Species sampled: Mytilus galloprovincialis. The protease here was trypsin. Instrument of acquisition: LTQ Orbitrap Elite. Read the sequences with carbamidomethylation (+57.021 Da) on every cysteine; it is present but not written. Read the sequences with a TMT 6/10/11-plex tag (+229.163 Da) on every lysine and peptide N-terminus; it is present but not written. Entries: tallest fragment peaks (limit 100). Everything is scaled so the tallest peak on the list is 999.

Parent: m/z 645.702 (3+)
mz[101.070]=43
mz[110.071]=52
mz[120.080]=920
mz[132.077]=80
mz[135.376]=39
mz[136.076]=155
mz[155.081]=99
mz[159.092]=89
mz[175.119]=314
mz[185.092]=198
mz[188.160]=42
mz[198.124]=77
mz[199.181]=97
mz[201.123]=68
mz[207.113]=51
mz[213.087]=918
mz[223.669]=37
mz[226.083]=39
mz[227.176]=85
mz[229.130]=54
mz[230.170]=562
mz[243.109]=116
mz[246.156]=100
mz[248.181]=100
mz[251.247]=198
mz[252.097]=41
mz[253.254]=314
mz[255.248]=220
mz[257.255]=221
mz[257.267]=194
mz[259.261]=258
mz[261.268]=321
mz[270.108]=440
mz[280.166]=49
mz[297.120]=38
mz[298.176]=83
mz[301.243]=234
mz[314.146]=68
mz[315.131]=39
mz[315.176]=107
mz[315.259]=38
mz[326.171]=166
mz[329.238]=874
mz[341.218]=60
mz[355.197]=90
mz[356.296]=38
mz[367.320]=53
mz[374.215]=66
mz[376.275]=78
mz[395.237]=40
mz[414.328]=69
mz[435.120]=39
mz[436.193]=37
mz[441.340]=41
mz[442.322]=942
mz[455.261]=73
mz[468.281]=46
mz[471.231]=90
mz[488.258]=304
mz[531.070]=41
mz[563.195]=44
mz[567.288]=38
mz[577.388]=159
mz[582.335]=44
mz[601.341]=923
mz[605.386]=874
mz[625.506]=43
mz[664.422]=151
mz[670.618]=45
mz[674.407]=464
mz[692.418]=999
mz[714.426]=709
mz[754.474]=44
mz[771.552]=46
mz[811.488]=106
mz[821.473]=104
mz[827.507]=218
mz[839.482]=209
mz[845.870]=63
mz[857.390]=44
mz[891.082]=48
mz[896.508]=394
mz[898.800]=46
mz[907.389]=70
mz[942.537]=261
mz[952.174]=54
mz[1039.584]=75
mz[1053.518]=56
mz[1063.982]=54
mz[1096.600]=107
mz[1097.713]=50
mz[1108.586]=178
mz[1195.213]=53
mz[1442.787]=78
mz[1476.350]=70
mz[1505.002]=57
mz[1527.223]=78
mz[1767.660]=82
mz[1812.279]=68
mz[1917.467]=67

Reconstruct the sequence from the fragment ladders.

The precursor ion at m/z 645.702 carries charge 3+, so its neutral mass is 1934.084 Da.

y series (read from the C-terminus; start 19.018, water plus a proton):
y1 175.119: +156.101 = R
y2 246.156: +71.037 = A
y3 374.215: +128.059 = Q
y4 488.258: +114.043 = N
y5 601.341: +113.083 = L/I
y6 714.426: +113.085 = L/I
y7 827.507: +113.081 = L/I
y8 942.537: +115.030 = D
y9 1039.584: +97.047 = P
Remainder from the last y ion to MH+: 895.51 = a gap, not read here

b series, N-terminal end first, starting from the mass of a proton (1.007):
b1 329.238: +328.231 = V with the terminal +229.16
b2 442.322: +113.084 = L/I
b3 605.386: +163.064 = Y
b4 692.418: +87.032 = S
b5 839.482: +147.064 = F
b6 896.508: +57.026 = G
b8 1108.586: +212.078 = a gap that could be D + P

Matched peptide: VIYSFGPDIILNQAR. Calculated mass: 1934.083 Da. Note that the steps do not separate L from I.

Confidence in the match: 0.99
Peaks accounted for:
101.07	imm. Q
120.08	imm. F
136.08	imm. Y
155.08	int. GP
175.12	y1
185.09	int. PD-28
199.18	int. II-28
213.09	int. PD
227.18	int. II
229.13	y2-17
230.17	tag ion
243.11	int. NQ
246.16	y2
270.11	int. GPD
301.24	a1
314.15	int. NQA
326.17	int. PDI
329.24	b1
341.22	int. ILN
374.22	y3
414.33	a2
442.32	b2
471.23	y4-17
488.26	y4
577.39	a3
601.34	y5
605.39	b3
664.42	a4
674.41	b4-18
692.42	b4
714.43	y6
811.49	a5
821.47	b5-18
827.51	y7
839.48	b5
896.51	b6
942.54	y8
1039.58	y9
1108.59	b8